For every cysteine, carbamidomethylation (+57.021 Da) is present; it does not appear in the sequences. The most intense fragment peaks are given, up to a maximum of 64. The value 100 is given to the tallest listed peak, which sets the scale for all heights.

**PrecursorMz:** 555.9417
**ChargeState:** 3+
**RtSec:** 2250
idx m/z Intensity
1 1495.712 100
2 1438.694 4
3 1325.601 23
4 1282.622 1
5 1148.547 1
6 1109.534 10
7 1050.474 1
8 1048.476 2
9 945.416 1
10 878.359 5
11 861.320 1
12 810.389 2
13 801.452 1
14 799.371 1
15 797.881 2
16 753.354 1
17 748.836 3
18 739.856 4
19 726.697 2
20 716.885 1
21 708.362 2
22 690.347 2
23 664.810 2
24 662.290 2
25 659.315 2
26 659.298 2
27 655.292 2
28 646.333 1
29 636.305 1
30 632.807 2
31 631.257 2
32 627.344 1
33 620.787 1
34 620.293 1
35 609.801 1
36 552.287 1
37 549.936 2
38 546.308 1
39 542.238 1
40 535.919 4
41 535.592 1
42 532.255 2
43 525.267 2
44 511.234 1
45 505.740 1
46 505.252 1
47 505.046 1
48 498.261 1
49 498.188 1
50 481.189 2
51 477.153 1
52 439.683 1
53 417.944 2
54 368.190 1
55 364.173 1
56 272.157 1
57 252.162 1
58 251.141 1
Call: AVGITDDRNFEVMAK, 0.90
Chemical formula: C71H116N20O24S; Error: -9.6 ppm; Matched intensity: 66%; Cleavages seen: 7 of 14; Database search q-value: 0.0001; Order not shown by the fragments: T5-D6, D7-E11, M13-K15
Annotation:
- GIT internal, 272.157
- p-H2O+++, 549.936
- b11++, 609.801
- b12++, 659.315
- y13-NH3++, 739.856
- y14++, 797.881
- y9+, 1109.534
- y11+, 1325.601
- y12+, 1438.694
- y13+, 1495.712

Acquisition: Digestion of the proteins employed trypsin.